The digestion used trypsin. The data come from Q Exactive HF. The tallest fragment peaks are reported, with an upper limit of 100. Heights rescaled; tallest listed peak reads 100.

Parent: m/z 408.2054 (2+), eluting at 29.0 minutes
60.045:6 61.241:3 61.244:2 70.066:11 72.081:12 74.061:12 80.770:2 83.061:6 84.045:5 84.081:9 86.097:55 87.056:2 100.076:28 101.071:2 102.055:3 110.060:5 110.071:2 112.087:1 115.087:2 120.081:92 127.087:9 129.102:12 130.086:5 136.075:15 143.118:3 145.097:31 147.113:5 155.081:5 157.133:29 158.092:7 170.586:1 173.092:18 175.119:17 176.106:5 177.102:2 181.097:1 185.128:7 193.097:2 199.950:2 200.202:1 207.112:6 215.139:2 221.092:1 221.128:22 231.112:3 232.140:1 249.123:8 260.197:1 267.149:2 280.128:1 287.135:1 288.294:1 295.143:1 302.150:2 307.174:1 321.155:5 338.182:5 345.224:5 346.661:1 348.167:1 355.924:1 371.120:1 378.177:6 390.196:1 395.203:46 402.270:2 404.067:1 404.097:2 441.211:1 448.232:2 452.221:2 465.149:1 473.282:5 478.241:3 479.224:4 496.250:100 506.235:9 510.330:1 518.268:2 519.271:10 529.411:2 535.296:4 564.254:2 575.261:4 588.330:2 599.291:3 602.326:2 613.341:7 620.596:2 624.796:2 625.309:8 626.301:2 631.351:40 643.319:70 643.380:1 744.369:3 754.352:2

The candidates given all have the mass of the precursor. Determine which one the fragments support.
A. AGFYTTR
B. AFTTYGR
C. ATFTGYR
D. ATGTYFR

Best fit: C
Tally of matched b and y ions: 2 for A, 5 for B, 7 for C and 4 for D.

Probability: 99%
What each peak is: 175.12 y1; 338.18 y2; 395.20 y3; 496.25 y4; 643.32 y5; 744.37 y6; 173.09 b2; 158.09 y1-NH3; 321.16 y2-NH3; 378.18 y3-NH3; 478.24 y4-H2O; 479.22 y4-NH3; 625.31 y5-H2O; 155.08 b2-H2O; 302.15 b3-H2O; 145.10 a2; 193.10 int(GY-CO); 221.09 int(GY); 221.13 int(TF-CO); 231.11 int(TF-H2O); 249.12 int(TF); 74.06 Imm-T; 112.09 Imm-R-NH3; 120.08 Imm-F; 136.08 Imm-Y